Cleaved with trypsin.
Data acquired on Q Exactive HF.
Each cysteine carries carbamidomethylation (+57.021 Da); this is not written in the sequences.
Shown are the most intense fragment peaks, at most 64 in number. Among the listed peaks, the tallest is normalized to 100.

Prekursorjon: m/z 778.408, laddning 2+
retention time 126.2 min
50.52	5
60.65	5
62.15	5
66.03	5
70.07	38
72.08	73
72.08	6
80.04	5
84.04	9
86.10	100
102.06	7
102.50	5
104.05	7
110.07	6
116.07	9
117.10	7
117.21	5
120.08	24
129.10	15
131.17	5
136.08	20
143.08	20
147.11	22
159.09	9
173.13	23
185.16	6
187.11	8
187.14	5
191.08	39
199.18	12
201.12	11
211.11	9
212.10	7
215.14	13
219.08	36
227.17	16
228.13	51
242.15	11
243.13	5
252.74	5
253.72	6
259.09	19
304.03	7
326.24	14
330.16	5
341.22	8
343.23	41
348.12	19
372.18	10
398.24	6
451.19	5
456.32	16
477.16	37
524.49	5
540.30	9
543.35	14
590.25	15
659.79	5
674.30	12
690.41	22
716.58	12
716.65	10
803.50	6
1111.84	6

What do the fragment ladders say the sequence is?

The precursor ion at m/z 778.408 carries charge 2+, so its neutral mass is 1554.801 Da.

From the C-terminus, the y series, with water plus one proton (19.018) as its origin:
y1 147.11: +128.09 = K
y3 343.23: +196.12 = a mass that would fit P + V
y4 456.32: +113.09 = L/I
y5 543.35: +87.03 = S
y6 690.41: +147.06 = F
y7 803.50: +113.09 = L/I
Last y ion to whole peptide (MH+): 752.31 = an unread stretch

b series from the N-terminal end, starting value H+ (1.007):
b2 219.08: +218.07 = a mass that would fit A + M(+15.99), or M + S
b3 348.12: +129.04 = E
b4 477.16: +129.04 = E
b5 590.25: +113.09 = L/I

Given the precursor mass, the b ion at 590.25 and the y ion at 803.50 break bonds that are 163.07 apart: Y

Together the steps give {218.07}EELYLFSL{196.12}K, with each open stretch written as its mass. L stands for leucine or isoleucine, which have the same mass.

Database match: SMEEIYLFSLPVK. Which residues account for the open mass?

SM accounts for the 218.07 gap (calc. 218.073).
PV accounts for the 196.12 gap (calc. 196.121).
Peptide mass: 1554.800 Da (calculated).

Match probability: 99%
Fragment assignments: y(1) +K at 147.11, y(3) +PV at 343.23, y(4) +L at 456.32, y(5) +S at 543.35, y(6) +F at 690.41, y(7) +L at 803.50, b(2) +SM at 219.08, b(3) +E at 348.12, b(4) +E at 477.16, b(5) +I at 590.25, y(1)-H2O at 129.10, a(2) at 191.08, int SL-CO at 173.13, int SL at 201.12, int EI-CO at 215.14, int EI at 243.13, int EE at 259.09, int EEI at 372.18, imm. P at 70.07, imm. V at 72.08, imm. E-H2O at 84.04, imm. L/I at 86.10, imm. E at 102.06, imm. M at 104.05, imm. F at 120.08, imm. Y at 136.08